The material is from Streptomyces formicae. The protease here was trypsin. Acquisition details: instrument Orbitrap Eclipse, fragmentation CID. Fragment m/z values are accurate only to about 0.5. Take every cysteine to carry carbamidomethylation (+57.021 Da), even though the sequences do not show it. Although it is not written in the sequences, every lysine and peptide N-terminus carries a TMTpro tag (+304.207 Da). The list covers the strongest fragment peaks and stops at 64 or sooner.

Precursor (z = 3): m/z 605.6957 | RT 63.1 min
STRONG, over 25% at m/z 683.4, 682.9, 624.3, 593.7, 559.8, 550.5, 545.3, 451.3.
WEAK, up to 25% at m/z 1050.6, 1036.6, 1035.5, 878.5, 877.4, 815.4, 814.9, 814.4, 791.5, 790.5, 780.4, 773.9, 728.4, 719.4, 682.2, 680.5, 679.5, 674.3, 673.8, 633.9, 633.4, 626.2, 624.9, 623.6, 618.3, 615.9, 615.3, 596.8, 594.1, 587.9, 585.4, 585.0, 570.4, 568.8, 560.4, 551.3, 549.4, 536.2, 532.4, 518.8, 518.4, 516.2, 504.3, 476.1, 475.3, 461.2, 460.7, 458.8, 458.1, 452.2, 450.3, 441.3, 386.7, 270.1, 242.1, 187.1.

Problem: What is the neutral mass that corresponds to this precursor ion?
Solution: 1814.065 Da; that is (m/z − 1.00728) times 3.

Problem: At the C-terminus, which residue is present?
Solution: K = lysine.

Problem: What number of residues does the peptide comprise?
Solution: 12 residues.

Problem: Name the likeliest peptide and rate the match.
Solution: VTLTASGTTEVK
Confidence: 0.99
Close rivals: none

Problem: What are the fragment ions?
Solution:
  451.3 y1
  452.2 y1 iso1
  458.8 b7-H2O++
  518.4 b8++
  532.4 y2-H2O
  550.5 y2
  551.3 y2 iso1
  559.8 b9-H2O++
  568.8 b9++
  624.3 b10-H2O++
  633.4 b10++
  673.8 b11-H2O++
  679.5 y3
  680.5 y3 iso1
  682.9 b11++
  719.4 b4
  780.4 y4
  790.5 b5
  791.5 b5 iso1
  877.4 b6
  878.5 b6 iso1
  1035.5 b8
  1036.6 b8 iso1